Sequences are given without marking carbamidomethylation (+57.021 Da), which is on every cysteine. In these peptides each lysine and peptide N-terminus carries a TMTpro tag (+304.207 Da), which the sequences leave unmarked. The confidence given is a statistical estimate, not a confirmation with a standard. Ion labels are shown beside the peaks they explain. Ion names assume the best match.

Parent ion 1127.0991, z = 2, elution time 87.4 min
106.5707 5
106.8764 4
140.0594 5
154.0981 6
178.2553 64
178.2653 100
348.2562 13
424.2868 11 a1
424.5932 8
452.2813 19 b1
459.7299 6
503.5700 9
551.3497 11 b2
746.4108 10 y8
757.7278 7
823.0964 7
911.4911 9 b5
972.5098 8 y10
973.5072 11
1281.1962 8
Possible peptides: {"FVSCLLEQPEVSVTGAGR": 0.90}
Modifications: only the fixed ones; Chemical formula: C92[13C]7H162N24[15N]2O31S; Theoretical neutral mass: 2252.1796 Da; Error: +1.8 ppm; Intensity explained: 21%; Bond coverage: 5 of 17; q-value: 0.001; From protein: Rab3 GTPase-activating protein catalytic subunit (Rab3gap1, Q80UJ7); Observed mass: 2252.184 Da; Order not fixed by the main ion series: S3-L5, L6-Q8, P9-E10, V11-R18

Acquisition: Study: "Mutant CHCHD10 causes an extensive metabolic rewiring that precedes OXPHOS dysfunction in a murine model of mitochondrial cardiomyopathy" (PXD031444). The sample originates from Mus musculus. Sample conditions: material: heart. The peptides result from digestion with trypsin. Spectra from Orbitrap Fusion Lumos, fragmentation method HCD.